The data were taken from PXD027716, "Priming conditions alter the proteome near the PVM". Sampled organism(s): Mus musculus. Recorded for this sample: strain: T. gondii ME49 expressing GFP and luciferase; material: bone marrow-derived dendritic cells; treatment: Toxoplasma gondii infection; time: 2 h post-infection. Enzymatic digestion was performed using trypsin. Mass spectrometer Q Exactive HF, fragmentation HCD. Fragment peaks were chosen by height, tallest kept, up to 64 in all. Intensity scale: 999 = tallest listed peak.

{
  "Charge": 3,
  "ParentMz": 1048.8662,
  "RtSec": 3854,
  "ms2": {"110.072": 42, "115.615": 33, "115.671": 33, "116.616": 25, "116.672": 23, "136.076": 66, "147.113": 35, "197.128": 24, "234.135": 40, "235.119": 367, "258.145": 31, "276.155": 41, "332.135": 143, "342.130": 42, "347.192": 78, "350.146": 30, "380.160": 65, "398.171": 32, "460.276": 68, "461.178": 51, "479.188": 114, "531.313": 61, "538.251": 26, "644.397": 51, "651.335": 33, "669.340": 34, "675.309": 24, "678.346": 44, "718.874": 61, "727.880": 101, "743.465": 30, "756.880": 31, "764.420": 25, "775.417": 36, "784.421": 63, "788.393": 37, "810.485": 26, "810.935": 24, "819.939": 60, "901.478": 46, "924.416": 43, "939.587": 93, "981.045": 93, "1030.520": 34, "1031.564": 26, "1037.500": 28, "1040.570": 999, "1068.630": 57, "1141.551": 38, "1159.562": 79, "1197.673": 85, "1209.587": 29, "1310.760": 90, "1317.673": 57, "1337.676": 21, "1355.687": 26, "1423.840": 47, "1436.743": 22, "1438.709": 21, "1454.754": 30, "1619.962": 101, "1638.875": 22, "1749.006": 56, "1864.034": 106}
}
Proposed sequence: FSYIPLATC[+57.0215]HFHINDLELSNAALQELK
ID confidence: 60%
Alternatives: none of these - 40%
Observed mass: 3143.577 Da
Matched peaks: 110.07 = imm. H, 136.08 = imm. Y, 147.11 = y1, 380.16 = b3-H2O, 398.17 = b3, 1317.67 = y23++
Likely interfering peptide: HPDEPVLLEEPVVLALAEK, charge 2, m/z 1049.58; its peaks: 235.12 = b2, 276.16 = y2, 347.19 = y3, 350.15 = b3, 460.28 = y4, 479.19 = b4, 531.31 = y5, 644.40 = y6, 675.31 = b6, 743.47 = y7, 788.39 = b7, 901.48 = b8, 939.59 = y9, 1030.52 = b9, 1068.63 = y10, 1159.56 = b10, 1197.67 = y11, 1310.76 = y12, 1355.69 = b12, 1423.84 = y13, 1454.75 = b13, 1619.96 = y15, 1638.88 = b15, 1749.01 = y16, 1864.03 = y17